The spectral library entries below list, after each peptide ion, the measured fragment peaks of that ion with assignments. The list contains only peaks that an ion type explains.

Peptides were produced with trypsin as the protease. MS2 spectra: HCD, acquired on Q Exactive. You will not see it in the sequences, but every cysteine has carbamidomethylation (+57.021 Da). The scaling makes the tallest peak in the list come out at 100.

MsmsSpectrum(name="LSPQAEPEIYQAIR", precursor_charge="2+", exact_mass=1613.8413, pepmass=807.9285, mzs=[136.075, 157.097, 167.082, 173.128, 175.119, 185.091, 198.123, 199.107, 200.102, 201.122, 226.118, 227.101, 280.164, 288.202, 295.140, 297.155, 311.135, 313.150, 329.144, 340.185, 359.239, 384.186, 426.197, 469.275, 470.273, 479.261, 487.299, 497.269, 608.301, 626.311, 650.354, 699.354, 702.344, 707.868, 763.445, 892.486, 972.514, 989.538, 1100.579, 1118.583, 1189.618, 1299.664, 1300.649, 1317.681, 1414.724], intensities=[2, 1, 1, 3, 9, 1, 10, 1, 3, 4, 52, 2, 1, 2, 1, 25, 2, 2, 4, 2, 3, 4, 27, 1, 1, 1, 4, 2, 3, 2, 12, 6, 2, 13, 8, 3, 3, 100, 2, 21, 37, 1, 3, 5, 3], label=["immonium Y", "internal-SP-28", "internal-SP-18", "a2", "y1", "internal-SP", "internal-PQ-28", "internal-EP-28", "internal-QA", "b2", "internal-PQ", "internal-EP", "b3-18", "y2", "internal-SPQ-18", "internal-PQA", "internal-QAE-18", "internal-SPQ", "internal-QAE", "internal-PEI", "y3", "internal-SPQA", "internal-PQAE", "a5", "y4-17", "b5-18", "y4", "b5", "b6-18", "b6", "y5", "y12-17^2", "internal-PEIYQA", "y12^2", "y6", "y7", "y8-17", "y8", "y9-18", "y9", "y10", "y11-18", "y11-17", "y11", "y12"])
Confidence: almost certain

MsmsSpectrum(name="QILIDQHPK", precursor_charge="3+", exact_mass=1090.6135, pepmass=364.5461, mzs=[110.071, 129.102, 130.086, 147.113, 214.155, 224.139, 226.155, 244.165, 246.633, 337.223, 369.202, 381.224, 450.309, 491.271, 492.257, 509.281, 565.335, 624.309, 737.393], intensities=[100, 60, 39, 53, 19, 48, 17, 92, 20, 51, 8, 14, 8, 11, 20, 18, 22, 70, 18], label=["immonium H", "y1-18", "y1-17", "y1", "a2", "b2-18", "y2-18", "y2", "y4-17^2", "b3-18", "y6^2", "y3", "b4-18", "y4-18", "y4-17", "y4", "b5-18", "y5", "y6"])
Confidence: almost certain